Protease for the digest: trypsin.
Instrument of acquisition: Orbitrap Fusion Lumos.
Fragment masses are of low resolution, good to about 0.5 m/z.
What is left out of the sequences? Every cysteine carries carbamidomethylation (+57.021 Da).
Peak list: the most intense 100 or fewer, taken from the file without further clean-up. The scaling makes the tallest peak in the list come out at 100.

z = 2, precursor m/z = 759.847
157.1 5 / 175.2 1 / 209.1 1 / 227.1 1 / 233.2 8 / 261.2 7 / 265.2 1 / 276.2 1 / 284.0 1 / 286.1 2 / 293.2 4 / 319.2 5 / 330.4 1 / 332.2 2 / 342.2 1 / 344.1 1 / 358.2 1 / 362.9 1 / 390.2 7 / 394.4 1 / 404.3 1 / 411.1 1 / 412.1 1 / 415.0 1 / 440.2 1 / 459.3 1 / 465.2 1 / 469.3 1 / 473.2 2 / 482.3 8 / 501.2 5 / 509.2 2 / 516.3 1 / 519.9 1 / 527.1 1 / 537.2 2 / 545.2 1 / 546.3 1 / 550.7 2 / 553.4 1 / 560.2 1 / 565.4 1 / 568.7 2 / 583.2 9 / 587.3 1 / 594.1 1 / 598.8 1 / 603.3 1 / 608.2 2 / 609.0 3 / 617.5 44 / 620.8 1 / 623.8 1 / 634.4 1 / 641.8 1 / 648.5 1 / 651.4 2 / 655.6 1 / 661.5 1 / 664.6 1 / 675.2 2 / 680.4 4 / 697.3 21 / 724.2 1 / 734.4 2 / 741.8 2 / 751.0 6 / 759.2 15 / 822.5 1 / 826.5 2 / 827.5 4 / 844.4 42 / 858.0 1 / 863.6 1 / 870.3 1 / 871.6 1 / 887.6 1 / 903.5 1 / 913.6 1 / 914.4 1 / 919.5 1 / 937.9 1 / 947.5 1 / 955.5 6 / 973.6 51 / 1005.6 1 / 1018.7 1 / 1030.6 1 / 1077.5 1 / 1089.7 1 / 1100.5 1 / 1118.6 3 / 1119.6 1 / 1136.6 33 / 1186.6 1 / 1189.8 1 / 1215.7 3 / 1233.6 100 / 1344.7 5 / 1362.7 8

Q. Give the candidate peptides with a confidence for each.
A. GVEPYEFNTYGSR
Confidence: high, 99%

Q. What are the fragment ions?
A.
ion	m/z
y3	319.2
y4	482.3
y5	583.2
y10²⁺	617.5
y6-NH3	680.4
y6	697.3
prec-H2O²⁺	751.0
y7-NH3	827.5
y7	844.4
y8-H2O	955.5
y8	973.6
y9-H2O	1118.6
y9-H2O iso1	1119.6
y9	1136.6
y10-H2O	1215.7
y10	1233.6
y11	1362.7

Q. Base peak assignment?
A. m/z 1233.6, ion y10, the last 10 residues (PYEFNTYGSR), charge 1+.

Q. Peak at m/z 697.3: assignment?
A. The signal at m/z 697.3 is annotated y6: the last 6 residues (NTYGSR), charge 1+.

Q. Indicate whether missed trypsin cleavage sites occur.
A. None were missed.